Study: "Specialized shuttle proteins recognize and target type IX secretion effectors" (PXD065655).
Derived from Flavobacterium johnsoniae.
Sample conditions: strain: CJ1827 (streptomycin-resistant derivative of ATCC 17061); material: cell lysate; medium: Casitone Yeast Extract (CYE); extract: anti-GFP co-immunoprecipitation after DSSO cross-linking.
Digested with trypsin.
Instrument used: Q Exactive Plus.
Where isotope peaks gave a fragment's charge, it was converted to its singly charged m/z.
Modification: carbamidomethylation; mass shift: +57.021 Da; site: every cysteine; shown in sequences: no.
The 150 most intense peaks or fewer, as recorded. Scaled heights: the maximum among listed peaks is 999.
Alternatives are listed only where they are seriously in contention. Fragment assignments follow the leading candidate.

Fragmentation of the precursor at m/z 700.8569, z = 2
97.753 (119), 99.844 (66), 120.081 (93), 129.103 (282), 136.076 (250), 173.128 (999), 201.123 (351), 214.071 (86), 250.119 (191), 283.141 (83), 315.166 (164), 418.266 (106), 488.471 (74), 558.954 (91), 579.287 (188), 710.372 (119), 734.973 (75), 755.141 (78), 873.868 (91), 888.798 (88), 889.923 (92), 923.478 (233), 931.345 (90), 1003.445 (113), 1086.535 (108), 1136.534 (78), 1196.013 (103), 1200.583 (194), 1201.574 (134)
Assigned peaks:
m/z 418.266: y4
m/z 710.372: y6 +YE
m/z 923.478: y8 +NV
m/z 1086.535: y9 +Y
m/z 1200.583: y10 +N
m/z 201.123: b2 +TV
m/z 315.166: b3 +N
m/z 129.103: y1-H2O
m/z 173.128: a2
m/z 136.076: imm. Y
Call: TVNYNVYELSAK
P(correct): 0.90
Mods: none
Precursor error: +0.6 ppm
Intensity explained: 59%
From protein: alpha-L-rhamnosidase (BKM63_19755, A0A1J7C3B8)
Protein positions: 233-244
Species: Flavobacterium johnsoniae